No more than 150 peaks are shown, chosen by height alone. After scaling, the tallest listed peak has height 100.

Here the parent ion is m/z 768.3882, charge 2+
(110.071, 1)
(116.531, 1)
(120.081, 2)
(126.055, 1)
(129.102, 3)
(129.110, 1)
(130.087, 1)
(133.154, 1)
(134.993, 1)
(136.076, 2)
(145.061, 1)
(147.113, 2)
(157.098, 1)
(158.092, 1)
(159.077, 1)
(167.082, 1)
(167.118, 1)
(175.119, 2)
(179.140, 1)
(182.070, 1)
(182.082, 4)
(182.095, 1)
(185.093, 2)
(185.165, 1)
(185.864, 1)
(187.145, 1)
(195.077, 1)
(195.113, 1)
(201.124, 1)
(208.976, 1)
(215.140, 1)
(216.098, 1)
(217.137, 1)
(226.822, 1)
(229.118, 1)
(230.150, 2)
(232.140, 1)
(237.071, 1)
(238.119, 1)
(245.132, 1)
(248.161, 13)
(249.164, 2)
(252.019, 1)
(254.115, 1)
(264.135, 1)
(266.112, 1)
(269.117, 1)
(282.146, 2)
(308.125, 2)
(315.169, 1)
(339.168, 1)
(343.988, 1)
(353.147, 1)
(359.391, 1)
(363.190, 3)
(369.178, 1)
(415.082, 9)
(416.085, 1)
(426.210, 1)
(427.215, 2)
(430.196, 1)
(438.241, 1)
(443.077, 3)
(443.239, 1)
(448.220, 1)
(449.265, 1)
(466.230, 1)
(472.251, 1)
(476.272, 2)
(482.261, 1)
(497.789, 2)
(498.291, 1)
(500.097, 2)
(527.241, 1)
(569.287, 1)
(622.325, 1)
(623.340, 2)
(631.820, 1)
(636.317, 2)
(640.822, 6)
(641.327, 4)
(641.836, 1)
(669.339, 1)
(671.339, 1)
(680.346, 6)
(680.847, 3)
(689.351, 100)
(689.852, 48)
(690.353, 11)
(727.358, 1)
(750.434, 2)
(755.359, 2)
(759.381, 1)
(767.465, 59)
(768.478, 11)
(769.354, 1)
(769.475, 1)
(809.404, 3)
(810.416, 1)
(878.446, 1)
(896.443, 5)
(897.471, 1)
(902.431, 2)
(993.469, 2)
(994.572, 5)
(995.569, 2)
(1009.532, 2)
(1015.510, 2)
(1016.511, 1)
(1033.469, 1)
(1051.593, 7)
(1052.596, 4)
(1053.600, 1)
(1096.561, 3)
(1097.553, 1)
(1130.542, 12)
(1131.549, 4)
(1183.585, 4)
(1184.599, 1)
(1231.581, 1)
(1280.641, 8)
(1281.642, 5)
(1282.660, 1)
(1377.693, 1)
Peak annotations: y1 +K 147.11, y2 +T 248.16, y3 +D 363.19, y4 +L 476.27, y5 +F 623.34, y7 +GE 809.40, y8 +S 896.44, y9 +L 1009.53, y10 +S 1096.56, y11 +S 1183.59, y12 +P 1280.64, y12(2+) 640.82, y13 +P 1377.69, y13(2+) 689.35, b2 +AS 159.08, b6 527.24, b8 +LS 727.36, y1-H2O 129.10, y1-NH3 130.09, y2-H2O 230.15, y12-H2O(2+) 631.82, y13-H2O(2+) 680.35, b3-H2O 238.12, b7-H2O 622.33, p-H2O(2+) 759.38, internal-SG 145.06, internal-SP-CO 157.10, internal-SP-H2O 167.08, internal-PP-CO 167.12, internal-SP 185.09, internal-PP 195.11, internal-SL 201.12, internal-LD 229.12, internal-SPP-H2O 264.14, internal-SPP 282.15, internal-SPPS 369.18, internal-PPSSL 482.26, F immonium 120.08, y2 M+1 249.16, y12(2+) M+1 641.33, y13-H2O(2+) M+1 680.85, y13(2+) M+1 689.85, y13(2+) M+2 690.35, y12 M+1 1281.64
Proposed sequence: ASPPSSLSGEFLDTK - almost certain
Formula: C67H106N16O25; Precursor error: +6.7 ppm; Matched intensity: 59%; Protein match: Leukocyte immunoglobulin-like receptor subfamily B member 3 (LILRB3, O75022); Position in protein: 556-570; Species: Homo sapiens; Neutral mass: 1534.762 Da

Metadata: Origin (species): Homo sapiens. Fragmented using HCD.